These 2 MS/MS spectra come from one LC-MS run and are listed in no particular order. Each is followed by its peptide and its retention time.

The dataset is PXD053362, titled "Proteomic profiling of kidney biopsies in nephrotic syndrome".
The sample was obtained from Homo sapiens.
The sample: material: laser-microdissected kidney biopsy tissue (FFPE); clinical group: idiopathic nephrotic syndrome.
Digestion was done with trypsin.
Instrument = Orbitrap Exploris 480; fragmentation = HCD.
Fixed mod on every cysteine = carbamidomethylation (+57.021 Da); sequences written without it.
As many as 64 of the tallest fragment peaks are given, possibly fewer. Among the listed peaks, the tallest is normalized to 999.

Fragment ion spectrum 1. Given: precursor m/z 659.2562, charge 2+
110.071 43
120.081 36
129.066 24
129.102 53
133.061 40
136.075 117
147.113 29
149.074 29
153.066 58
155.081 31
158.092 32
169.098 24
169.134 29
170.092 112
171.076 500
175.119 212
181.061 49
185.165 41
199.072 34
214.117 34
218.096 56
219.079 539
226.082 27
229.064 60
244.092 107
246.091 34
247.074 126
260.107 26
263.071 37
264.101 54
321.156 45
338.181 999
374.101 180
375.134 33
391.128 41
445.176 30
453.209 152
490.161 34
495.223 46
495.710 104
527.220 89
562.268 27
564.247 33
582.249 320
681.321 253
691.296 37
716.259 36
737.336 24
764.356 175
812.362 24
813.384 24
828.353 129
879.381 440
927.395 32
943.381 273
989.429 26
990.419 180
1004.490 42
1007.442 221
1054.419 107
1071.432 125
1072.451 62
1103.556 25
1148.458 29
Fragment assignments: Y immonium at 136.075 | y1-17 at 158.092 | y1 at 175.119 | a2 at 219.079 | b2-18 at 229.064 | int(QD) at 244.092 | b2 at 247.074 | int(MQ) at 260.107 | int(DM[Oxidation]) at 263.071 | y2-17 at 321.156 | y2 at 338.181 | b3 at 375.134 | int(QDM[Oxidation]) at 391.128 | y3 at 453.209 | b4 at 490.161 | y8-18^2 at 527.220 | y4-18 at 564.247 | y4 at 582.249 | y5 at 681.321 | y6-64 at 764.356 | y6 at 828.353 | y7-64 at 879.381 | y7 at 943.381 | y8-64 at 1007.442 | y8-17 at 1054.419 | y8 at 1071.432
Best match: N[Deamidated]MQDM[Oxidation]VEDYR
Conf.: firm, 99%
Eluted at 45.5 min

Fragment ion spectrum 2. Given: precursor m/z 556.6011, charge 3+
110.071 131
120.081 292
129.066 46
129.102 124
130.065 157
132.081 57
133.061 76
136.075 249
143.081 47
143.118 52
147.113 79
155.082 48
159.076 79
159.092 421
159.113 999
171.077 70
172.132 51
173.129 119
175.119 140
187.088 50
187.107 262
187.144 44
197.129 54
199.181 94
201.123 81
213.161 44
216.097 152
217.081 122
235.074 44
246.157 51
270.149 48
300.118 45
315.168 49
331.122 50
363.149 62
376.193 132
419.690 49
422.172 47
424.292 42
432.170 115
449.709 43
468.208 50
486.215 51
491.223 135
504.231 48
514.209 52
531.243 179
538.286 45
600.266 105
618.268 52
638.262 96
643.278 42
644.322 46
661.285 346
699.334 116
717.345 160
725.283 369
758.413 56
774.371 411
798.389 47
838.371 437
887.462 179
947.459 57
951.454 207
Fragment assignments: a2 at 159.113 | int(VT-28) at 173.129 | y1 at 175.119 | b2 at 187.107 | int(VT) at 201.123 | int(VI) at 213.161 | int(TN) at 216.097 | int(TD) at 217.081 | int(SM[Oxidation]) at 235.074 | b3-18 at 270.149 | int(TNV) at 315.168 | int(DTN) at 331.122 | y6^2 at 363.149 | y3 at 376.193 | y7^2 at 419.690 | int(TDTN) at 432.170 | b5-18 at 486.215 | y4 at 491.223 | b5 at 504.231 | b6-18 at 600.266 | b6 at 618.268 | y5 at 638.262 | y6-64 at 661.285 | b7-18 at 699.334 | b7 at 717.345 | y6 at 725.283 | y7-64 at 774.371 | y7 at 838.371 | y8-64 at 887.462 | y8 at 951.454
Best match: SVTDTNVILSM[Oxidation]DNSR
Conf.: firm, 99%
Eluted at 47.3 min